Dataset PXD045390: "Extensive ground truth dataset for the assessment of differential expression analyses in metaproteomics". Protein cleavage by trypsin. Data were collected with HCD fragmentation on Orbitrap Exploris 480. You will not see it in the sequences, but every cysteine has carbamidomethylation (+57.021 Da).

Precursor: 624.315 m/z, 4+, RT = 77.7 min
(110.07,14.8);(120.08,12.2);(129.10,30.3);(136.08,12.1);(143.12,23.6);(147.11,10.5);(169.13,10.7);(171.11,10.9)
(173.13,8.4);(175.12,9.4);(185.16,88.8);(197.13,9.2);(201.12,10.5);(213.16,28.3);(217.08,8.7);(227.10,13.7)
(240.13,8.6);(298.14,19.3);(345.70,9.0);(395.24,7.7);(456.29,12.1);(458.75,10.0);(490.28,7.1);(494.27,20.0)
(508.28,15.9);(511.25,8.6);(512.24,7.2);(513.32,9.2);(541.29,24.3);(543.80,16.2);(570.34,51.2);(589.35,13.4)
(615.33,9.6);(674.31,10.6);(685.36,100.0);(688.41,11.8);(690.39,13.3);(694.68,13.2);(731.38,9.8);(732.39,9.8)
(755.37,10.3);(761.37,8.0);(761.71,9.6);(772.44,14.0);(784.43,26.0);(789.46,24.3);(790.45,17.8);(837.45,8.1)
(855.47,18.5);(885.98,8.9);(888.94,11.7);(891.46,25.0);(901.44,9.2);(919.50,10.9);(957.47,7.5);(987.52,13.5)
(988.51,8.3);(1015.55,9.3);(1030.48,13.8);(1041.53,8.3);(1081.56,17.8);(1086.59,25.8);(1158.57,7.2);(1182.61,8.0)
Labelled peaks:
* 147.11 = y1
* 511.25 = y4
* 674.31 = y5
* 901.44 = y7
* 1030.48 = y8
* 1158.57 = y9
* 888.94 = y15^2
* 957.47 = y16^2
* 1041.53 = y18^2
* 694.68 = y18^3
* 761.37 = y20^3
* 213.16 = b2
* 129.10 = y1-H2O
* 185.16 = a2
* 240.13 = internal APA
* 298.14 = internal EAP
* 110.07 = imm H
* 120.08 = imm F
* 136.08 = imm Y
First choice: LVEAPAHGSVEFVKENIYSNYK 90%
Elemental formula: C114H172N28O35; Backbone bonds with an ion: 10 of 21; Observed mass: 2493.231 Da; Residues the ladder does not order: L1-V2, E3-A4, P5-A6, G8-V13, N16-I17, S19-Y21
Looks chimeric with: VPAAIHVTPEAVDGGPIAR, 3+, precursor 624.01. Ions: y1 175.12, b2 197.13, y4 456.29, y6 570.34, b6 589.35, y7 685.36, b7 688.41, y8 784.43, b8 789.46, y9 855.47, b10 1015.55, y11 1081.56, b11 1086.59, y12 1182.61